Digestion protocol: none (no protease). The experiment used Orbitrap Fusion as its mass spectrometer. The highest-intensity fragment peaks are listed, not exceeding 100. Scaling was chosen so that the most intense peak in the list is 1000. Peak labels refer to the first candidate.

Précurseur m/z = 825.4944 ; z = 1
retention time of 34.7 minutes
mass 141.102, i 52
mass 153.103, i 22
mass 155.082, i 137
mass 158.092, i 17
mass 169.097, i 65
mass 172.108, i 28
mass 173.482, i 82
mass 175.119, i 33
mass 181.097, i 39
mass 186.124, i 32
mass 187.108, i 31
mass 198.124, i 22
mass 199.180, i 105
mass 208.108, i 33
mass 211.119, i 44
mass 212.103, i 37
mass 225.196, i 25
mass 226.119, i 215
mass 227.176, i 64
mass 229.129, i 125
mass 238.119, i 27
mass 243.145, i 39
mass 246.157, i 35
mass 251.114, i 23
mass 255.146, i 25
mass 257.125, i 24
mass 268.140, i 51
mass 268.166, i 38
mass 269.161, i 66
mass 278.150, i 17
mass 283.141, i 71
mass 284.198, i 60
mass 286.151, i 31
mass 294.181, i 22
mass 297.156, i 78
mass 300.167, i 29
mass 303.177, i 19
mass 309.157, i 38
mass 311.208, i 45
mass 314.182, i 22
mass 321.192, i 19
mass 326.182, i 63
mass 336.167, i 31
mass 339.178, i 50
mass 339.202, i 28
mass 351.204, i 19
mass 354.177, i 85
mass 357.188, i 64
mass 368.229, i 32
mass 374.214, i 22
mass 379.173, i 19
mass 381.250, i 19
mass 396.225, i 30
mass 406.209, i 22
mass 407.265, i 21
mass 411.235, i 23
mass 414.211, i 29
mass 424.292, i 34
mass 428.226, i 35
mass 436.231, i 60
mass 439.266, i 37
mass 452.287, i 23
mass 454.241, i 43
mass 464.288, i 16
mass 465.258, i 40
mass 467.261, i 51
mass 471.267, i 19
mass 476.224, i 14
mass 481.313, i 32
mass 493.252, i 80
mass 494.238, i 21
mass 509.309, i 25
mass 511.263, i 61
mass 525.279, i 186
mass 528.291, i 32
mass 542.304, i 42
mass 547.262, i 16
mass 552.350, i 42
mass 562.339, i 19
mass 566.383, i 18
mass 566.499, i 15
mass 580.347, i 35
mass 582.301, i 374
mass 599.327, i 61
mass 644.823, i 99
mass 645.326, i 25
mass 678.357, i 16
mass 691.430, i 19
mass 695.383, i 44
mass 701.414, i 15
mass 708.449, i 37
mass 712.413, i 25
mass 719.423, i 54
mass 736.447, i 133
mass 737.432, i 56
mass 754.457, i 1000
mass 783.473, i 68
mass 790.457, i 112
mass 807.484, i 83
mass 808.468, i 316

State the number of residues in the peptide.
9 residues long.

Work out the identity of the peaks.
- 246.16: y2
- 374.21: y4
- 542.30: y6
- 599.33: y7
- 712.41: y8
- 227.18: b2
- 284.20: b3
- 381.25: b4
- 452.29: b5
- 509.31: b6
- 580.35: b7
- 736.45: b8
- 357.19: y4-NH3
- 428.23: y5-NH3
- 525.28: y6-NH3
- 582.30: y7-NH3
- 695.38: y8-NH3
- 562.34: b7-H2O
- 719.42: b8-NH3
- 199.18: a2
- 424.29: a5
- 481.31: a6
- 552.35: a7
- 708.45: a8
- 807.48: precursor-H2O
- 808.47: precursor-NH3
- 226.12: int GPA
- 268.17: int LGP
- 283.14: int GPAG
- 297.16: int PAGA
- 339.20: int LGPA

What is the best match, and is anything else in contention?
LLGPAGARA - 0.99

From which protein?
Proprotein convertase subtilisin/kexin type 9 (PCSK9, Q8NBP7), residues 22 to 30.

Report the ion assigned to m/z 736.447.
The ion b8 accounts for m/z 736.447: the first 8 residues (LLGPAGAR), charge 1+.

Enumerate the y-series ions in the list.
y2, y4, y6, y7 and y8.

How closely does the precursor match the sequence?
By calculation the m/z is 825.4941, which means an error of +0.3 ppm.